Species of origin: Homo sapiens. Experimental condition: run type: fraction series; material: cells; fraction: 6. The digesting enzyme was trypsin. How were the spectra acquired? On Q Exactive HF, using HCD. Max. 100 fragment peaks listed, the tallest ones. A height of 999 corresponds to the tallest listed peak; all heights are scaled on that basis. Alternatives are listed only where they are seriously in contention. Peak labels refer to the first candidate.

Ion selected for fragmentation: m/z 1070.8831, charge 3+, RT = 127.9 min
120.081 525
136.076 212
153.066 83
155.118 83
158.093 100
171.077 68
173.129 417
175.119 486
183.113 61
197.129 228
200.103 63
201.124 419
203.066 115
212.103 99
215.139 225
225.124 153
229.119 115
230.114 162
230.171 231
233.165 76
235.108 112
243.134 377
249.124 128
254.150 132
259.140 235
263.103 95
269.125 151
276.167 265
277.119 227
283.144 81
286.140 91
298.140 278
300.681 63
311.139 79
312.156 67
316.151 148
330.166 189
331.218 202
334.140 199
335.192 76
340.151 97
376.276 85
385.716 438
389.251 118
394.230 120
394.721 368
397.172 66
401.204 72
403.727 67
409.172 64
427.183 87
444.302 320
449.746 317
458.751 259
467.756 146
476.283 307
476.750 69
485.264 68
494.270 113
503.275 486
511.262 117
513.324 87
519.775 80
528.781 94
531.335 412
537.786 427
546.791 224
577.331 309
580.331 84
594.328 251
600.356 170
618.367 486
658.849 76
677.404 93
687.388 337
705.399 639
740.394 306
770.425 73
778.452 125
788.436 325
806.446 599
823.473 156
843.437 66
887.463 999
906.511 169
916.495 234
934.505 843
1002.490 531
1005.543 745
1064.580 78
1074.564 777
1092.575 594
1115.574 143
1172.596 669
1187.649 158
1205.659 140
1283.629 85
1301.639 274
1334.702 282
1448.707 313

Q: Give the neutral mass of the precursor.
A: The calculation (m/z − 1.00728) × 3 returns 3209.627 Da.

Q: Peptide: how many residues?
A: It has 27 residues.

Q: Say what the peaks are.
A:
  887.46 y7
  934.51 b7
  1074.56 b9-H2O
  1005.54 b8
  1172.60 y10
  705.40 b5
  806.45 b6
  1092.58 b9
  1002.49 y8
  120.08 F immonium
  618.37 b4
  175.12 y1
  201.12 LS internal
  173.13 LS-CO internal
  531.34 b3
  243.13 LE internal
  687.39 b5-H2O
  788.44 b6-H2O
  444.30 b2
  1448.71 y12
  577.33 y5
  476.28 y4
  740.39 y6
  1334.70 b11
  298.14 IDS-H2O internal
  1301.64 y11
  276.17 y2
  259.14 y2-NH3
  916.50 b7-H2O
  230.17 tag ion
  197.13 IT-H2O internal
  277.12 FE internal
  215.14 IT internal
  136.08 Y immonium
  331.22 b1
  334.14 FEG internal
  330.17 SLE internal
  600.36 b4-H2O
  906.51 a7
  230.11 TQ internal
  1187.65 b10-H2O
  225.12 LE-H2O internal
  316.15 IDS internal
  1115.57 y9
  1205.66 b10
  249.12 FE-CO internal
  778.45 a6
  389.25 y3
  229.12 ID internal
  203.07 DS internal
  235.11 DF-CO internal
  158.09 y1-NH3
  212.10 TQ-H2O internal
  263.10 DF internal
  677.40 a5
  286.14 GID internal
  513.32 b3-H2O
  1283.63 y11-H2O
  283.14 FY-CO internal
  311.14 FY internal
  1064.58 a9
  401.20 ASLE internal
  312.16 SLE-H2O internal
  200.10 QA internal
  183.11 LS-H2O internal

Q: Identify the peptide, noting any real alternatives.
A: (tmt)-TLSSSTQASLEIDSLFEGIDFYTSITR
How sure: 0.99

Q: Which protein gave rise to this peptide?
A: Heat shock 70 kDa protein 1A (HSPA1A, P0DMV8), residues 273 to 299.